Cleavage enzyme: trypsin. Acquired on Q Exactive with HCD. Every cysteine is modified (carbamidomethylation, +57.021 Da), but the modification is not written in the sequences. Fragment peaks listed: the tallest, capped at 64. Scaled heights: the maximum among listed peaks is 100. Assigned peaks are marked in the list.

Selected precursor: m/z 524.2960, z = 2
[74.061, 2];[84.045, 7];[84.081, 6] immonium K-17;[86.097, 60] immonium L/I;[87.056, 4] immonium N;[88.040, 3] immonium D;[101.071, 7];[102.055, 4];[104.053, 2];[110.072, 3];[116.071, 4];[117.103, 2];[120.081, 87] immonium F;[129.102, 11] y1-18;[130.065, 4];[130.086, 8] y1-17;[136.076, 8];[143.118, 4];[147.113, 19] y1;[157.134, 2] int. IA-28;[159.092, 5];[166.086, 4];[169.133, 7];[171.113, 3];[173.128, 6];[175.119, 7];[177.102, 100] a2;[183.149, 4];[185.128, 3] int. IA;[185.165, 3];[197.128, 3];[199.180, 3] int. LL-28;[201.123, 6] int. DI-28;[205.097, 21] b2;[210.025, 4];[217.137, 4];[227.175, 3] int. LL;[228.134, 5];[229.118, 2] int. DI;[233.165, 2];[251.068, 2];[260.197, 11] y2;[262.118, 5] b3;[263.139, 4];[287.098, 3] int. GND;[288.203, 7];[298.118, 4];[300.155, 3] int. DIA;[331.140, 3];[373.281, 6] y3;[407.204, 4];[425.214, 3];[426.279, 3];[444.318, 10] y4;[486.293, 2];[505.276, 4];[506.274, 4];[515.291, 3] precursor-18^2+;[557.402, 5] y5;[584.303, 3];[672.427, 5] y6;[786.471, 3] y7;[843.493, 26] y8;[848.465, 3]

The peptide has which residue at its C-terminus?
The residue is lysine (K).

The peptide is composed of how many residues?
10 amino acid residues.

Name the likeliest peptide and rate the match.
{"GFGNDIALLK": 0.99}

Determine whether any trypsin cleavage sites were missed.
Zero.

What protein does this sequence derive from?
Uncharacterized protein (PLOB_00016827, A0ABN8NFX5), residues 129 to 138.

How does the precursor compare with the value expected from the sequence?
Referenced to the computed m/z of 524.2953, the error is +1.3 ppm.